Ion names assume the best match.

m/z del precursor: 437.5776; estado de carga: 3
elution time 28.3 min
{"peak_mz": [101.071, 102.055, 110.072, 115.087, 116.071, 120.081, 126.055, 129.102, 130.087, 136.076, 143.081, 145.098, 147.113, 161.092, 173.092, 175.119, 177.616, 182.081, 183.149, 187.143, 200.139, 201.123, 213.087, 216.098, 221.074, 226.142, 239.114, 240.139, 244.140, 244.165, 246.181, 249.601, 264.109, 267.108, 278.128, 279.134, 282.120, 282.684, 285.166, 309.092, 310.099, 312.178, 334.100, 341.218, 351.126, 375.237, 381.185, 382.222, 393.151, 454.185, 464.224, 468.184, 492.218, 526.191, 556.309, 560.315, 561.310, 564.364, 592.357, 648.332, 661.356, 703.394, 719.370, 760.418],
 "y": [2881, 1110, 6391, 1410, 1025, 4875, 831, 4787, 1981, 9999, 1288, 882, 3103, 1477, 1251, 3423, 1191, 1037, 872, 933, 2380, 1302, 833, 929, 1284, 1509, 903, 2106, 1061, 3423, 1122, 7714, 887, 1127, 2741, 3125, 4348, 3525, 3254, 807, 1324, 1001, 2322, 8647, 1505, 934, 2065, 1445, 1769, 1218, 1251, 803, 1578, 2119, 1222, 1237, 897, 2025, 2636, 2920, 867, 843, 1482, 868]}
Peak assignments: 147.113 is y1, 244.165 is y2, 341.218 is y3, 556.309 is y5, 719.370 is y6, 285.166 is b3, 382.222 is b4, 240.139 is b5++, 592.357 is b6, 129.102 is y1-H2O, 130.087 is y1-NH3, 564.364 is a6, 101.071 is imm Q, 136.076 is imm Y
Best hit: GGR[+14.0157]PPLYSQPPK (very likely)
Mods: methylation on R3
Chemical formula: C60H95N17O16
Calculated monoisotopic mass: 1309.7143 Da
Mass error: -2.5 ppm
Explained intensity: 35%
Bond coverage: 8 of 11
Neutral mass: 1309.711 Da

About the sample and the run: The analysed material came from Drosophila melanogaster. Digestion: trypsin. MS instrument: Q Exactive | fragmentation: HCD.